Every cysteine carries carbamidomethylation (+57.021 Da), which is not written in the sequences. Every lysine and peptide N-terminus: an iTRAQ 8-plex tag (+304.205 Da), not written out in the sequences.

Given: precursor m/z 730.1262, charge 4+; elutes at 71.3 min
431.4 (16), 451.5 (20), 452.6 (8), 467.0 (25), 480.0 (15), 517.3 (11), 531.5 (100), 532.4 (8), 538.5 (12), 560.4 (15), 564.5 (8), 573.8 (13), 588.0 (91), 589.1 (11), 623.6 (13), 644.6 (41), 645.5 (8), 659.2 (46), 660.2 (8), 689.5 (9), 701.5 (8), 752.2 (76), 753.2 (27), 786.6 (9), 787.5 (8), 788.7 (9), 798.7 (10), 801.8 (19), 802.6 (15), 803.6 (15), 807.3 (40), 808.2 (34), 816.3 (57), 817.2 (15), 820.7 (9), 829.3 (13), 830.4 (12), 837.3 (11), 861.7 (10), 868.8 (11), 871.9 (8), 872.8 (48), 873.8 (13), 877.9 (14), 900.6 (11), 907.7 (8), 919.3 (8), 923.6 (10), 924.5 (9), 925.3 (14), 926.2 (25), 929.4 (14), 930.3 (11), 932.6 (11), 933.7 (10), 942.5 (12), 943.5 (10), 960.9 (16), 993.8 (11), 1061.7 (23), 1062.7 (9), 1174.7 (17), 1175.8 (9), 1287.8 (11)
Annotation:
y4	431.4
b6++	467.0
y8++	480.0
b7++	531.5
y5	560.4
b8++	588.0
y11++	623.6
b9++	644.6
y12++	659.2
y6	689.5
y14++	752.2
b12++	801.8
y15++	816.3
b13++	837.3
y16++	872.8
y17++	929.4
b6	932.6
y18++	993.8
b7	1061.7
b7 iso1	1062.7
b8	1174.7
b8 iso1	1175.8
b9	1287.8
Interpretation: ERAAAEELLQGEASAERLEEAANR (0.99)
Calculated mass: 2916.4844 Da | Backbone bonds with an ion: 11 of 23 | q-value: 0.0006 | Residues the ladder does not order: E1-E6, G11-E12, S14-E16, R17-L18, A21-R24

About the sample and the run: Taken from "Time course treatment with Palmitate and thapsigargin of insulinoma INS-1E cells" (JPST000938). This sample is of Rattus rattus origin. Proteins were digested with trypsin. Mass spectrometer LTQ Orbitrap Velos, fragmentation CID. Low-resolution MS/MS; allow 0.5 m/z on fragment masses.